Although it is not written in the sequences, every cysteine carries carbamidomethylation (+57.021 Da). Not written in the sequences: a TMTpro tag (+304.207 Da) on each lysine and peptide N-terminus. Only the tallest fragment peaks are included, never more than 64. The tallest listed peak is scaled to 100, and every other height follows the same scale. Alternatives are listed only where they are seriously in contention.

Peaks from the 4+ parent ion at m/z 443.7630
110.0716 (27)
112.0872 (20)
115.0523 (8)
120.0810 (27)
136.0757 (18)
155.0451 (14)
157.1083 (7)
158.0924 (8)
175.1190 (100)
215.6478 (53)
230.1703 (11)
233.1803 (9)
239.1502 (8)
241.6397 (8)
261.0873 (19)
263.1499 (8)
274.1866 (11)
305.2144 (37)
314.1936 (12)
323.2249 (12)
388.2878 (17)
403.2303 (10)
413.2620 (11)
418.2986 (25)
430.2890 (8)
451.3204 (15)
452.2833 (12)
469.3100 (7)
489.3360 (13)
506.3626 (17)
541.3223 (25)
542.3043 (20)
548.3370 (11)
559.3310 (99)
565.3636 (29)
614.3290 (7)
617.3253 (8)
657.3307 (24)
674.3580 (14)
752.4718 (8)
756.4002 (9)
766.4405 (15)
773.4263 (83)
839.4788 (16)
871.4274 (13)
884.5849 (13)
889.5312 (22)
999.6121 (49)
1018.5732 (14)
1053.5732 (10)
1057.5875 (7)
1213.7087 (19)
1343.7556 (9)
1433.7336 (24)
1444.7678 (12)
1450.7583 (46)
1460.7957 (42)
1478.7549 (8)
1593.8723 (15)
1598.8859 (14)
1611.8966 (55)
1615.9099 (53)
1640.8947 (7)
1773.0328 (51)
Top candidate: FKDVDEVRR (99%)
Chemical formula: C66[13C]14H132N18[15N]4O22; Precursor error: -0.5 ppm; Explained intensity: 48%; Backbone bonds with an ion: 7 of 8; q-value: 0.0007; Protein match: Complement component C9 (C9, A0A9F2R919); Position in protein: 372-380; Species: Python bivittatus; Order not fixed by the main ion series: V7-R8
Matched peaks:
m/z 112.0872: immonium R-17
m/z 120.0810: immonium F
m/z 157.1083: y1-18
m/z 158.0924: y1-17
m/z 175.1190: y1
m/z 215.6478: y3^2+
m/z 305.2144: intact tag
m/z 314.1936: y2-17
m/z 413.2620: y3-17
m/z 430.2890: y3
m/z 452.2833: b1
m/z 541.3223: y4-18
m/z 542.3043: y4-17
m/z 548.3370: int(KD)
m/z 559.3310: y4
m/z 657.3307: y5-17
m/z 674.3580: y5
m/z 756.4002: y6-17
m/z 773.4263: y6
m/z 871.4274: y7-17
m/z 884.5849: b2
m/z 999.6121: b3
m/z 1213.7087: b5

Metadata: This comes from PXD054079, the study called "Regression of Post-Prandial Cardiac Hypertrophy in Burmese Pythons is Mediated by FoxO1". Species of origin: Python bivittatus. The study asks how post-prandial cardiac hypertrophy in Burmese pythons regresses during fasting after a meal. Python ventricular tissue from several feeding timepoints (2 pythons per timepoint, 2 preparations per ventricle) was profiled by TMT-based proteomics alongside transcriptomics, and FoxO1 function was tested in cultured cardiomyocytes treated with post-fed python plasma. Experimental condition: material: heart ventricle tissue; mixed: pooled feeding timepoints (TMT multiplex). Proteins were cut into peptides with trypsin. The peptides were measured on Q Exactive HF-X. Multiply charged fragments may be listed at their singly charged m/z, since the data were charge-deconvoluted.